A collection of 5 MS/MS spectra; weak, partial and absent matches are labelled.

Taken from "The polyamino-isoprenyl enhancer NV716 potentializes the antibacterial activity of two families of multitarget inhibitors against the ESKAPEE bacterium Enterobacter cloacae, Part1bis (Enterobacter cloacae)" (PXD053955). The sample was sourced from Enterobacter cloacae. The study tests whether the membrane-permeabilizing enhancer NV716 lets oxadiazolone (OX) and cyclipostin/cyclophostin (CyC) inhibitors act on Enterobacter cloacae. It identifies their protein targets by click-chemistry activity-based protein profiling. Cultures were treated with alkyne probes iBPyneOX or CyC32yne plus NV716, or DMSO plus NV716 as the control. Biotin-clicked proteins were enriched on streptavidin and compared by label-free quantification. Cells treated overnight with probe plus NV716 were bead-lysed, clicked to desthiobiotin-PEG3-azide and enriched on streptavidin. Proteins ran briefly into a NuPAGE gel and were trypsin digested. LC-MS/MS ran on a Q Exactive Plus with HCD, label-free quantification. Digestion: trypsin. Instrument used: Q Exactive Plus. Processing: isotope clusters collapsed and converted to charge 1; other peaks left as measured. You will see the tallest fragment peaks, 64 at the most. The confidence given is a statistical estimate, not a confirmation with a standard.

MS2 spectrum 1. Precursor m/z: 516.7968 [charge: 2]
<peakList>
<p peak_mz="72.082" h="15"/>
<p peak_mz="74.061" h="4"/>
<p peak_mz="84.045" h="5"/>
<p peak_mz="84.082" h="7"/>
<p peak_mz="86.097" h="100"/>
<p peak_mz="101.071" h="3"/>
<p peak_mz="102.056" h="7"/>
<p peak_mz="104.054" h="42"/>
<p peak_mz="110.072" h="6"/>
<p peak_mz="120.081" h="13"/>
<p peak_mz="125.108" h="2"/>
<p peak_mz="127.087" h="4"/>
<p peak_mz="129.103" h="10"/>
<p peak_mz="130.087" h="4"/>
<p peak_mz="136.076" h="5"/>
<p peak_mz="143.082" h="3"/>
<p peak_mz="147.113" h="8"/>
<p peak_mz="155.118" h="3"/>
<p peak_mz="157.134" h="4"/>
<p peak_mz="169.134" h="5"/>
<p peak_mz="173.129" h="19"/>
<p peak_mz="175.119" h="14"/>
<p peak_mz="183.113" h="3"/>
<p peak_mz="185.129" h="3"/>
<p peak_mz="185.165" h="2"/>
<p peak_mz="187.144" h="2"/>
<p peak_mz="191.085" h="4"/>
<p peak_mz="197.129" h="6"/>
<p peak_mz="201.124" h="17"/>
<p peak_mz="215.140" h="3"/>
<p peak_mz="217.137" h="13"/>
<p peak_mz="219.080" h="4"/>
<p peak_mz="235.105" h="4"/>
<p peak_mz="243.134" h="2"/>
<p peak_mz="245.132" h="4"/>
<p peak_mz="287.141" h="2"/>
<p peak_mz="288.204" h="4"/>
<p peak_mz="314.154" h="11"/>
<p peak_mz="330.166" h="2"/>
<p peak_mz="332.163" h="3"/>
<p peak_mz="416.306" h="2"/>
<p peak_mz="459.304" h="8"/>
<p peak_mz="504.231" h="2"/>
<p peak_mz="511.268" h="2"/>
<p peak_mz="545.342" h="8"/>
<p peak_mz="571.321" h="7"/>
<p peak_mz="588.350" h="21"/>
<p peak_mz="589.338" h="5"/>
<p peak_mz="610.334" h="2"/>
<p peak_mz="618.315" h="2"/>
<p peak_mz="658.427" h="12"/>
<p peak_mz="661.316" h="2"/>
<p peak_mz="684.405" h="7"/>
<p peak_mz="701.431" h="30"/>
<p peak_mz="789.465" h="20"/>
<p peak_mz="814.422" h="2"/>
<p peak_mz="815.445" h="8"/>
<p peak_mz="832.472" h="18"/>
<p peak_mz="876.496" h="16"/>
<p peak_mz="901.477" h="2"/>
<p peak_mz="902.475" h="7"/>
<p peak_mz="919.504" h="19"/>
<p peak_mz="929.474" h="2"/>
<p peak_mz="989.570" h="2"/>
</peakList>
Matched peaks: imm(L/I) 86.10, imm(M) 104.05, y5+ 701.43, y4+ 588.35, a2+ 173.13, y7+ 919.50, y6+ 832.47, b2+ 201.12, y1+ 175.12, int ML-CO 217.14, b3-H2O+ 314.15, y3+ 459.30, y6-NH3+ 815.45, y4-NH3+ 571.32, y5-NH3+ 684.41, y7-NH3+ 902.48, imm(E) 102.06, imm(E-H2O) 84.05, y2+ 288.20, int SM 219.08, int ML 245.13, int SM-CO 191.09, b3+ 332.16, b2-H2O+ 183.11, int LE-CO 215.14, int LE 243.13
Rank 1: LSMLEK(carb)LR
How sure: probable, 90%
Modifications: carbamylation on K6 | Theoretical neutral mass: 1031.5798 Da | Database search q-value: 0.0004 | Observed mass: 1031.579 Da | Order taken from the database: none

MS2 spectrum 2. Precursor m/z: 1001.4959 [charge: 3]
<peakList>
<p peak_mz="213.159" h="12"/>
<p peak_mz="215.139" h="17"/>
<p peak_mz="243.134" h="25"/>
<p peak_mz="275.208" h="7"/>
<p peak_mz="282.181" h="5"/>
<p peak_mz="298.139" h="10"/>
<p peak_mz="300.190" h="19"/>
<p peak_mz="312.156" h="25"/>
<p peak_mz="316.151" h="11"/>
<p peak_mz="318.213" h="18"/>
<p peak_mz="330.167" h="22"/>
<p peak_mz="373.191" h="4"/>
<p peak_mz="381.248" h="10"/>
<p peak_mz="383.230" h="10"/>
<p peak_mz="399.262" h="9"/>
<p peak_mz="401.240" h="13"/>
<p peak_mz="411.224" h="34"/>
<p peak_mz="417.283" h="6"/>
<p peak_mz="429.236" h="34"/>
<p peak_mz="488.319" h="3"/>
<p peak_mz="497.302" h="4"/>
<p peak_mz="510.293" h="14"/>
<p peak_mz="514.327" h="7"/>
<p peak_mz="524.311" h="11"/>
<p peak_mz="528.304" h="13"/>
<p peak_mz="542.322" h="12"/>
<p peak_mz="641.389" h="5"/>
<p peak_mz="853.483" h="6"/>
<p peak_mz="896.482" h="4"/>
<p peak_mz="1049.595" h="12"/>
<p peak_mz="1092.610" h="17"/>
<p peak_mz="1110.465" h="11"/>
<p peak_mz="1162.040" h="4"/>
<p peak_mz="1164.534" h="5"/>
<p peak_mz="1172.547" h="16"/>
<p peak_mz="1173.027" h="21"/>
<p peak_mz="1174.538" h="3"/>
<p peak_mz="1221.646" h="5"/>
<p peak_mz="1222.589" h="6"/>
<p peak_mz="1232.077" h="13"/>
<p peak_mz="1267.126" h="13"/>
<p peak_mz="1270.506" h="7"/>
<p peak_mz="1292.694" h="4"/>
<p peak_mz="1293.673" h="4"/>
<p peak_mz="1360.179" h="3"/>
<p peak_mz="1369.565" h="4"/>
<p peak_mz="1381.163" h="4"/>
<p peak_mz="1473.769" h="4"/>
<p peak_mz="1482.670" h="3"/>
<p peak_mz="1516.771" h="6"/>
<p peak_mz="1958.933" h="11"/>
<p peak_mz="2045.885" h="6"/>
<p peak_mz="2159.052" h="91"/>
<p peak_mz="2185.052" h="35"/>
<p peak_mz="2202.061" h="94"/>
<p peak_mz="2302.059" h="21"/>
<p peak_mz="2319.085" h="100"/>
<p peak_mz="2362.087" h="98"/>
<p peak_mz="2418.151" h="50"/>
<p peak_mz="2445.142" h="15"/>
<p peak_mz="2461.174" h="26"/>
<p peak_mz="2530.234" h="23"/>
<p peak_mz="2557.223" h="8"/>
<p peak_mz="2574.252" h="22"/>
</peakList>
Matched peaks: y21+ 2362.09, y20+ 2202.06, y20-NH3+ 2185.05, b4-H2O+ 411.22, b4+ 429.24, y22+ 2461.17, b2+ 243.13, b3-H2O+ 312.16, y23+ 2574.25, b3+ 330.17, y21-NH3++ 1173.03, int SVL 300.19, y2+ 318.21, y10+ 1092.61, a2+ 215.14, y21-H2O++ 1172.55, a4+ 401.24, b5+ 542.32, int VL 213.16, b5-H2O+ 524.31, int ESV 316.15, int AEP 298.14, int SVLV 399.26, y23-NH3+ 2557.22, a5+ 514.33, y3+ 417.28, y22-NH3++ 1222.59, y14+ 1516.77, int SVL-H2O 282.18, b6+ 641.39, y11+ 1221.65, int LVC(cam) 373.19, y12+ 1292.69, y8+ 896.48, y4+ 488.32
Rank 1: IESVLVC(cam)PNSNC(cam)ISHAEPVSSSFAVK(carb)K
How sure: probable, 85%
Modifications: carbamidomethylation on C7, carbamidomethylation on C12 and carbamylation on K26 | Theoretical neutral mass: 3001.4637 Da | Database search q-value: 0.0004 | From protein: Aspartate carbamoyltransferase regulatory chain (pyrI, A0A144J2N9) | Location: 103-129 | Species: Enterobacter cloacae | Observed mass: 3001.466 Da | Order taken from the database: I1-E2, P8-I13, S14-H15, P18-V19, S20-F23, K26-K27

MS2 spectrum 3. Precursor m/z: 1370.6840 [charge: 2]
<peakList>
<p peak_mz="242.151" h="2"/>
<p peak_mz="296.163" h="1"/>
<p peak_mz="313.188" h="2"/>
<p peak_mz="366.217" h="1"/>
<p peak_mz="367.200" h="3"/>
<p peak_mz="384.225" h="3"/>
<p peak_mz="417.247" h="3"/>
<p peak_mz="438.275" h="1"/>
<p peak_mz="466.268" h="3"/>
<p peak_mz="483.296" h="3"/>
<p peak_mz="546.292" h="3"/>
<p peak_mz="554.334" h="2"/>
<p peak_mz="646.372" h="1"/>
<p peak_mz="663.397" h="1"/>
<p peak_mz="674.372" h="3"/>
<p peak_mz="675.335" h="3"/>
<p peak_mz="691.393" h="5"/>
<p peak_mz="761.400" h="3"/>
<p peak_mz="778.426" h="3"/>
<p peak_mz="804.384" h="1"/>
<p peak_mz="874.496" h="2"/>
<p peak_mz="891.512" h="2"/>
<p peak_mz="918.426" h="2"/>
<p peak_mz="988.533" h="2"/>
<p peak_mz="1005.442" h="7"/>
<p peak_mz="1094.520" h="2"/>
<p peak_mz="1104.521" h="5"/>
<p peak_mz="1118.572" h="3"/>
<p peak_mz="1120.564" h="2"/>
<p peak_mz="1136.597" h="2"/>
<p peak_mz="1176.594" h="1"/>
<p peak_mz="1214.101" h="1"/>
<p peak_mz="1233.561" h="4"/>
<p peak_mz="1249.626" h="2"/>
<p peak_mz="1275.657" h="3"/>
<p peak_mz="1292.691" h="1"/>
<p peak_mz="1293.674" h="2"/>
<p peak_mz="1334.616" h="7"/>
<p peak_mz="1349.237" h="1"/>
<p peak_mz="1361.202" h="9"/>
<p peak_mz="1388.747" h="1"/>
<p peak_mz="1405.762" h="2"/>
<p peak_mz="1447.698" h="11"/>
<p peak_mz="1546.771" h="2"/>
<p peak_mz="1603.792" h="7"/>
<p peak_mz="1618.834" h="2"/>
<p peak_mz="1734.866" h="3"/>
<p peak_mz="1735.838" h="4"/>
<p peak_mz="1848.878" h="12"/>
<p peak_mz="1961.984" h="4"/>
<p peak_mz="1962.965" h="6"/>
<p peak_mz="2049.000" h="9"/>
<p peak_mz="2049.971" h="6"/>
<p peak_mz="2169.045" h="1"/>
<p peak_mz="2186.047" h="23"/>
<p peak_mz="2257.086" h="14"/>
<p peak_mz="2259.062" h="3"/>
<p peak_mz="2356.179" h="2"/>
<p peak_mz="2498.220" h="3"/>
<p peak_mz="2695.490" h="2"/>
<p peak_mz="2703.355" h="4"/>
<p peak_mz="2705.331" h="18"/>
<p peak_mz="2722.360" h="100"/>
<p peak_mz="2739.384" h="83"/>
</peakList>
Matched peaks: p+ 2739.38, y19+ 2186.05, y20+ 2257.09, y16+ 1848.88, y12+ 1447.70, y18+ 2049.00, p-H2O++ 1361.20, y8+ 1005.44, y11+ 1334.62, y14+ 1603.79, y9+ 1104.52, b7+ 691.39, y17+ 1961.98, y10+ 1233.56, b8+ 778.43, y23+ 2498.22, b4-NH3+ 367.20, b4+ 384.23, b5-NH3+ 466.27, y5+ 675.34, b13-NH3+ 1275.66, b8-NH3+ 761.40, b7-NH3+ 674.37, b5+ 483.30, y4+ 546.29, b11-H2O+ 1118.57, y3+ 417.25, b10-NH3+ 988.53, y13+ 1546.77, b6+ 554.33, y21+ 2356.18, y7+ 918.43, b16-NH3+ 1618.83, b9+ 891.51, y23++ 1249.63, b3+ 313.19, b11+ 1136.60, b9-NH3+ 874.50, b2+ 242.15, b14+ 1405.76, b13+ 1292.69, y22++ 1214.10, b14-NH3+ 1388.75, y6+ 804.38, b3-NH3+ 296.16, b12-NH3+ 1176.59, y19-NH3+ 2169.05, b4-H2O+ 366.22, a7+ 663.40
Rank 1: QLAAVAHSLNMGVLTEVSNEEELER via the M+1 peak
How sure: secure, 99%
Modifications: none | Theoretical neutral mass: 2738.3545 Da | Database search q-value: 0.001 | Observed mass: 2739.353 Da (M+1 peak) | Order taken from the database: Q1-L2, N10-M11, L23-R25

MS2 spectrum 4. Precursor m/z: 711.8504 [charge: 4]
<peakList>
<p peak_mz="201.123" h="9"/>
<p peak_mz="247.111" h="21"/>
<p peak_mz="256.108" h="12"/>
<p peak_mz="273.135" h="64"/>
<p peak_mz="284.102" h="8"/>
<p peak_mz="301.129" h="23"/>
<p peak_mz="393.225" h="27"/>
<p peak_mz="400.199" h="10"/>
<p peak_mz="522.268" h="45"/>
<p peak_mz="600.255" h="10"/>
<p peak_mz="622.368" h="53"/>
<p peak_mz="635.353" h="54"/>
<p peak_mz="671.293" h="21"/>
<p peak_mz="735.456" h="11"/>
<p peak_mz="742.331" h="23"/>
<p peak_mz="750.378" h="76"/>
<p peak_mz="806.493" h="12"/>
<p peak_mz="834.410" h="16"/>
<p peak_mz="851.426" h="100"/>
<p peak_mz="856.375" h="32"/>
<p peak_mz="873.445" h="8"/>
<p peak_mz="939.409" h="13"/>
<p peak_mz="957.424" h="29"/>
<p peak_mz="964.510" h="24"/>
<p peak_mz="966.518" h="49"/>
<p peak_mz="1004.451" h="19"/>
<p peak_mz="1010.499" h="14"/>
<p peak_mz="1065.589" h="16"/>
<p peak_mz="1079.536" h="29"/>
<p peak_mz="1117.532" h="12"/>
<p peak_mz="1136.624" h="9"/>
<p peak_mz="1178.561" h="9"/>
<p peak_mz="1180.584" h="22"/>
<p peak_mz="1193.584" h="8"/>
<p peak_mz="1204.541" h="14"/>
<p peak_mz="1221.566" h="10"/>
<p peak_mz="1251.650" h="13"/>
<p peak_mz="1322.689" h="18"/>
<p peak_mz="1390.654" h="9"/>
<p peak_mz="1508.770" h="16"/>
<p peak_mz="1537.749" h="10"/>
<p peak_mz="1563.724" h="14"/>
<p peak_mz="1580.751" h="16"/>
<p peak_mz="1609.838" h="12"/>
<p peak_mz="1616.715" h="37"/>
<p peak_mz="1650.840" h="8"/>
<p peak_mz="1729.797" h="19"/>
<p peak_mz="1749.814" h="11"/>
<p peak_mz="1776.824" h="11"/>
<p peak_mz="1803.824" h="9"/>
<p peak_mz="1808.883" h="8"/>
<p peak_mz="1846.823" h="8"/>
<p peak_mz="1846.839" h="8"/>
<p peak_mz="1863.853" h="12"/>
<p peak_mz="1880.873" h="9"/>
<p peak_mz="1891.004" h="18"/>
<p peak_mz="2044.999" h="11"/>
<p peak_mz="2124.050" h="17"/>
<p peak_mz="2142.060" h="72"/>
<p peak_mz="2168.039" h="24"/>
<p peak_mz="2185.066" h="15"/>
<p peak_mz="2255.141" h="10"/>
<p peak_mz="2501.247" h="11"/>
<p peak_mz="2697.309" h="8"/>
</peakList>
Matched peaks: no ion series assigned
Rank 1: unassigned
Observed mass: 2843.372 Da

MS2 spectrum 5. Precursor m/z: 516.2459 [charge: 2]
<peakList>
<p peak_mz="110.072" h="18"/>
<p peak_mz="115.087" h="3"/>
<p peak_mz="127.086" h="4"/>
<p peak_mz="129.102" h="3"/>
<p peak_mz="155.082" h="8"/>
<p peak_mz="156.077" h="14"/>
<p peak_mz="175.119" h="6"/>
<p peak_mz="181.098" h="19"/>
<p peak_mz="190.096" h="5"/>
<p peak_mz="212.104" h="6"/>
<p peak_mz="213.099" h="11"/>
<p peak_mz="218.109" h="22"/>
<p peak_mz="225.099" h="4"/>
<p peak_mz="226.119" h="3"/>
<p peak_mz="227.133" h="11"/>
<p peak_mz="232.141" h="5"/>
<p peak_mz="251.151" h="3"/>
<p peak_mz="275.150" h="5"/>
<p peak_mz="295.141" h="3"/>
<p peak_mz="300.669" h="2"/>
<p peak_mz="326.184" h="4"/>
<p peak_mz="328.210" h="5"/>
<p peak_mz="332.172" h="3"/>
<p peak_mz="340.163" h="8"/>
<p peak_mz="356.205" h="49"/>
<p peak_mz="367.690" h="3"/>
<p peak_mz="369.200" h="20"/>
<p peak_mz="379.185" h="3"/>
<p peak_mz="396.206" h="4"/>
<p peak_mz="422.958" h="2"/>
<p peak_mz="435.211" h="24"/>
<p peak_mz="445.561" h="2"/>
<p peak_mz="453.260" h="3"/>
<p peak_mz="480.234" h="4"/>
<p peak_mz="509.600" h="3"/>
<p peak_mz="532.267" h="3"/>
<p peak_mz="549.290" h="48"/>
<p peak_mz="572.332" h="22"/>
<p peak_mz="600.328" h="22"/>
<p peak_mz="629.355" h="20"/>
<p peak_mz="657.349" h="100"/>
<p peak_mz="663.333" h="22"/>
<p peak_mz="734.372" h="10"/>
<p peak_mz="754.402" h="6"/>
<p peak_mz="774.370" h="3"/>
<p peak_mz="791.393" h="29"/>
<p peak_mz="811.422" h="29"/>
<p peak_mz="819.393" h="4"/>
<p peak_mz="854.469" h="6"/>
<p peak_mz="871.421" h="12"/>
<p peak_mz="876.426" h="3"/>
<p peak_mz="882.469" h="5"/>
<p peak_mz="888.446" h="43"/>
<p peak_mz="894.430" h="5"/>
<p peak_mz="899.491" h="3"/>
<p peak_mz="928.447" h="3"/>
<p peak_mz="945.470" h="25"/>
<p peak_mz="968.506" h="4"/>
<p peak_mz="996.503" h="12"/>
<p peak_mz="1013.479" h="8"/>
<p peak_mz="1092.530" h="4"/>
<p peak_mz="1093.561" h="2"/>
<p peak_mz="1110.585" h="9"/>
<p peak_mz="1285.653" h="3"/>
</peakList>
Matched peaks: imm(H) 110.07, y1+ 156.08, y2+ 213.10, y8+ 894.43, y3+ 326.18, b2+ 225.10, b7+ 819.39, b8+ 876.43
Rank 1: HSC(cam)AHLLGH
How sure: uncertain, 50%
Observed mass: 1030.477 Da